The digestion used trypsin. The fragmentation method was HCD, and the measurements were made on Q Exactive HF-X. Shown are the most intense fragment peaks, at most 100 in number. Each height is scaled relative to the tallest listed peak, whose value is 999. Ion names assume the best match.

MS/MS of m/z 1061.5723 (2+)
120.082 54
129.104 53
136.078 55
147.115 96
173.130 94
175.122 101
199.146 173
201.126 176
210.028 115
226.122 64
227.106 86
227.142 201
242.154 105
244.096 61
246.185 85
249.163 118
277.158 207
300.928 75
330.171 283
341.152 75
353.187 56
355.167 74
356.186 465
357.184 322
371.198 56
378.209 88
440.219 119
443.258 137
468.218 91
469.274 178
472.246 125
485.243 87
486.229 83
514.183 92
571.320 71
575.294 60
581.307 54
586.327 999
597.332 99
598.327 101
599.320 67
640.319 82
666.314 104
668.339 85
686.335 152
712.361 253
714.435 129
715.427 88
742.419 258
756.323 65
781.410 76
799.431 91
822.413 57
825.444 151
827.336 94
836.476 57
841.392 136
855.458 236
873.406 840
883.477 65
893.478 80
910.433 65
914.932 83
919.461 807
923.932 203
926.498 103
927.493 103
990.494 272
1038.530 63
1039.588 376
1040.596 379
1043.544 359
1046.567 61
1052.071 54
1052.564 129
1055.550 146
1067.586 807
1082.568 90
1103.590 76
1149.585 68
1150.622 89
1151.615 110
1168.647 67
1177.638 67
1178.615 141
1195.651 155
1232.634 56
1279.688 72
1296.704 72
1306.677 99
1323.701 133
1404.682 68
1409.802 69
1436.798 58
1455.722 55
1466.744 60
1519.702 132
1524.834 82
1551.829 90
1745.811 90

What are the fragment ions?
147.115 y1; 246.185 y2; 586.327 y5; 742.419 y6; 1067.586 y9; 1195.651 y10; 598.327 y10++; 1323.701 y11; 1436.798 y12; 1551.829 y13; 201.126 b2; 330.171 b3; 443.258 b4; 571.320 b5; 799.431 b7; 927.493 b8; 1055.550 b9; 129.104 y1-H2O; 472.246 y4-NH3; 1177.638 y10-H2O; 1178.615 y10-NH3; 1306.677 y11-NH3; 668.339 b6-H2O; 1038.530 b9-NH3; 173.130 a2; 1052.564 parent-H2O++; 341.152 int(PNE); 353.187 int(ELQ-H2O); 355.167 int(QPE); 357.184 int(LQD); 371.198 int(ELQ); 440.219 int(PNEV); 485.243 int(QDLQ); 486.229 int(ELQD)

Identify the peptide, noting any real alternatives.
SLELQDLQQPEVK(fo)PNEVK
Estimated probability: 90%